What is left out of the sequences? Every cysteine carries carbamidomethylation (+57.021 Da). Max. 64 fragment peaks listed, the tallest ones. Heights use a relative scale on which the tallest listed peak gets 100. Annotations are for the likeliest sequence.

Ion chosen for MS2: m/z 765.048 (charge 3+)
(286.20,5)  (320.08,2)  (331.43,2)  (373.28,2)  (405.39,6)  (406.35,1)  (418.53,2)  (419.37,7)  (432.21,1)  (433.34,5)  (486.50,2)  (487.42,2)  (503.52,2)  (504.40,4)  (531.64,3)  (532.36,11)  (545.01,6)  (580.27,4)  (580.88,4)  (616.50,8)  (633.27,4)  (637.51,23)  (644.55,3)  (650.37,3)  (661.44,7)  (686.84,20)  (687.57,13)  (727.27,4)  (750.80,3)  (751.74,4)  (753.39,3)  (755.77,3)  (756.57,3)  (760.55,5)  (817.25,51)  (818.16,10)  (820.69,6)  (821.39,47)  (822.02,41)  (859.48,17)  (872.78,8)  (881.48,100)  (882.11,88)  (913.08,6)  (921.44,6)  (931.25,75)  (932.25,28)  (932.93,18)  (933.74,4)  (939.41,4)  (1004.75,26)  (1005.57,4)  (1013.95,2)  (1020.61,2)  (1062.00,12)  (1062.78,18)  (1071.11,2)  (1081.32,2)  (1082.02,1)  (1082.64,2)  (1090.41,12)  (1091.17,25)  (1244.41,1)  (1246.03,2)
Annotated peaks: 580.27 -> y9^2, 637.51 -> y10^2, 686.84 -> y11^2, 760.55 -> y12^2, 817.25 -> y13^2, 881.48 -> y14^2, 931.25 -> y15^2, 1004.75 -> y16^2, 1062.00 -> y17^2, 1090.41 -> y18^2, 286.20 -> b3, 433.34 -> b4, 532.36 -> b5, 661.44 -> b6, 921.44 -> b8, 1020.61 -> b9
Proposed peptide: IGDFVEIFVNAPLEECERR
Match probability: 99%
PTMs: only the fixed ones
Elemental formula: C101H157N27O32S
Calculated monoisotopic mass: 2292.1209 Da
Explained intensity: 46%
Bond coverage: 10 of 18
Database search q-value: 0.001
Protein: Adenylyl-sulfate kinase (cysC, B1XN05)
Protein positions: 99-117
Order taken from the database: A11-R19

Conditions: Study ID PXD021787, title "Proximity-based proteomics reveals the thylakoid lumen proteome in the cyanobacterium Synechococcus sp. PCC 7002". The study's record names Synechococcus sp. and Picosynechococcus sp. PCC 7002. Conditions of this sample: strain: PCC 7002; material: cells; medium: A+ medium, 37 °C, continuous light; treatment: biotin-phenol 2.5 mM 30 min then H2O2 10 mM 1 min (APEX2 labelling); extract: streptavidin enrichment of biotinylated proteins, on-bead trypsin digest. Protein cleavage by trypsin. Recorded on Q Exactive HF-X. Low-resolution MS/MS; allow 0.5 m/z on fragment masses.